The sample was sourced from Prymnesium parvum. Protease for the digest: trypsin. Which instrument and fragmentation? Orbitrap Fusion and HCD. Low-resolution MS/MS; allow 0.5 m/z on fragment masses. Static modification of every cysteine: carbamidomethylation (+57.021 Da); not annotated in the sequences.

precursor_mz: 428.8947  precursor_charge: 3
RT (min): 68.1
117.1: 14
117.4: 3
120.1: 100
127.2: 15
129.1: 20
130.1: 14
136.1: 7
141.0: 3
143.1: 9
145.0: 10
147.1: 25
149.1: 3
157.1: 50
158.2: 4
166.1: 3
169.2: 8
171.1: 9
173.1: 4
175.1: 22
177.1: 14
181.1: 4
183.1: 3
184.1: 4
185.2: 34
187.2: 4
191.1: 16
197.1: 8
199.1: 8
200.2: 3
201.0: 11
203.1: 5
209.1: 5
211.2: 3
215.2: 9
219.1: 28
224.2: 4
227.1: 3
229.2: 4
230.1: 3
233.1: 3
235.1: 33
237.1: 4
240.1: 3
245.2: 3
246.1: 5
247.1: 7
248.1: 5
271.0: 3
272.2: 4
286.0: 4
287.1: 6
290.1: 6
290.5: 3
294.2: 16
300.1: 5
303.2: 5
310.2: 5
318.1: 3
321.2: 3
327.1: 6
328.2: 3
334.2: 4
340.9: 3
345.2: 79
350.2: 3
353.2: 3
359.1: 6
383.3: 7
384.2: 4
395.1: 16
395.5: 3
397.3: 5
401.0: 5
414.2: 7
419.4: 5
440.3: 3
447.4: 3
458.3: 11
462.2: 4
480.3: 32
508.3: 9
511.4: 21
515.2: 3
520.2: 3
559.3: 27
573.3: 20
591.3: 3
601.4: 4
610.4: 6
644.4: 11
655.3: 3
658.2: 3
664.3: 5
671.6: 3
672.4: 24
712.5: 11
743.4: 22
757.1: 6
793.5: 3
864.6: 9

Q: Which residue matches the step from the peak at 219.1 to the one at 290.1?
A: That is a gap of 71.0, so it matches alanine (A) (residue mass 71.0).

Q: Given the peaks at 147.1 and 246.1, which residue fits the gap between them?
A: The separation is 99.0, consistent with valine (V) at residue mass 99.1.

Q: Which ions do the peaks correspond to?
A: [(147.1, "y1"), (246.1, "y2"), (383.3, "y3"), (480.3, "y4"), (664.3, "y6"), (793.5, "y7"), (864.6, "y8"), (219.1, "b2"), (290.1, "b3"), (129.1, "y1-H2O"), (201.0, "b2-H2O"), (511.4, "b10-H2O++"), (191.1, "a2"), (120.1, "imm. F")]

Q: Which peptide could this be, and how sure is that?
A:
- FAAMAEALPHVK	very strong

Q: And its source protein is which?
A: Thioredoxin domain-containing protein (AB1Y20_019199, A0AB34JUF4), residues 169 to 180.

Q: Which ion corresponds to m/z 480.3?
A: The m/z 480.3 peak is y4, meaning the last 4 residues (PHVK), charge 1+.

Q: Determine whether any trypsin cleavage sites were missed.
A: Count: 0.